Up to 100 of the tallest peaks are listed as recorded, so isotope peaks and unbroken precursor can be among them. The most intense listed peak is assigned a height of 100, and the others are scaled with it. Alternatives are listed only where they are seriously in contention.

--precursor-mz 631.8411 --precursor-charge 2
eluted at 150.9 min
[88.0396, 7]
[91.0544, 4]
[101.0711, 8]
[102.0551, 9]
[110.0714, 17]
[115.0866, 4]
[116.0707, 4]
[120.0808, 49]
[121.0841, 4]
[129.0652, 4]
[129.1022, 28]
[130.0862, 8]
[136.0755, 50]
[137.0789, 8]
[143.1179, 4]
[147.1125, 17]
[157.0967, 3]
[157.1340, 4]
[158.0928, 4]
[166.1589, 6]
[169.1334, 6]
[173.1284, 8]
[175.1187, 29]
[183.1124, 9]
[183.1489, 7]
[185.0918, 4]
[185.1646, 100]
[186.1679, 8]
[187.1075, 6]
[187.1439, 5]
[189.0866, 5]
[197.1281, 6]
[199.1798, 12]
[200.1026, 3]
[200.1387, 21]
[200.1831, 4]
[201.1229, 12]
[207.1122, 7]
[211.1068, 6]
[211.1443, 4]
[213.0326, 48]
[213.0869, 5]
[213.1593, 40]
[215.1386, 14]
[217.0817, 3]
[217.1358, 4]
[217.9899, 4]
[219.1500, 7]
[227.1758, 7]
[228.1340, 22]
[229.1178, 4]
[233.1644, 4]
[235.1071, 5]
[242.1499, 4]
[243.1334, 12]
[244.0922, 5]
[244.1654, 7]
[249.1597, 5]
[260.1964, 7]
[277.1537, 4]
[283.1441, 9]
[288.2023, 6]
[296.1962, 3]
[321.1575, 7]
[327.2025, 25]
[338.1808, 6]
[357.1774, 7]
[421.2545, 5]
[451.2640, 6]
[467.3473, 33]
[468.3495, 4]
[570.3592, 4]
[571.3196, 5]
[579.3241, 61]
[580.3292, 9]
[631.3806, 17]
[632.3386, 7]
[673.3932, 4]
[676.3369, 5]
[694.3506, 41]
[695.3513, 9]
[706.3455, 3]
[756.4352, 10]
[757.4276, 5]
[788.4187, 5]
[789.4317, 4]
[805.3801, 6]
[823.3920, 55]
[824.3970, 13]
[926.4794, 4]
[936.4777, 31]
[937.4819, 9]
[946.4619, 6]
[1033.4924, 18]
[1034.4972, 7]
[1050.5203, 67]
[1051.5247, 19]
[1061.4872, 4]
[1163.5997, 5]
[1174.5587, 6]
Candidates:
* VINLEDGALYR [confident]
Chemical formula: C56H91N15O18
Precursor error: +0.8 ppm
Matched intensity: 60%
Cleavages seen: 9 of 10
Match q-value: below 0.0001
Precursor neutral mass: 1261.668 Da
Residues the ladder does not order: G7-A8
Annotated peaks: 185.1646 (a2+), 1050.5203 (y9+), 579.3241 (y5+), 823.3920 (y7+), 136.0755 (Y immonium), 694.3506 (y6+), 213.1593 (b2+), 936.4777 (y8+), 175.1187 (y1+), 327.2025 (b3+), 228.1340 (int(IN)), 200.1387 (int(IN-CO)), 1051.5247 (y9+ 13C), 1033.4924 (y9-NH3+), 215.1386 (int(LE-CO)), 824.3970 (y7+ 13C), 243.1334 (int(LE)), 102.0551 (E immonium), 695.3513 (y6+ 13C), 937.4819 (y8+ 13C), 580.3292 (y5+ 13C), 186.1679 (a2+ 13C), 101.0711 (int(GA-CO)), 137.0789 (Y immonium 13C), 1034.4972 (y9-NH3+ 13C), 357.1774 (int(NLE)), 321.1575 (y2-NH3+), 88.0396 (D immonium), 338.1808 (y2+), 805.3801 (y7-H2O+), 451.2640 (y3+), 1163.5997 (y10+), 676.3369 (y6-H2O+), 249.1597 (int(LY-CO)), 244.0922 (int(DGA)), 277.1537 (int(LY)), 242.1499 (int(GAL)), 158.0928 (y1-NH3+), 129.0652 (int(GA))

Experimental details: Material from Danio rerio was analysed. Recorded for this sample: material: whole brain homogenate. Enzymatic digestion was performed using trypsin. The spectra were recorded on Q Exactive.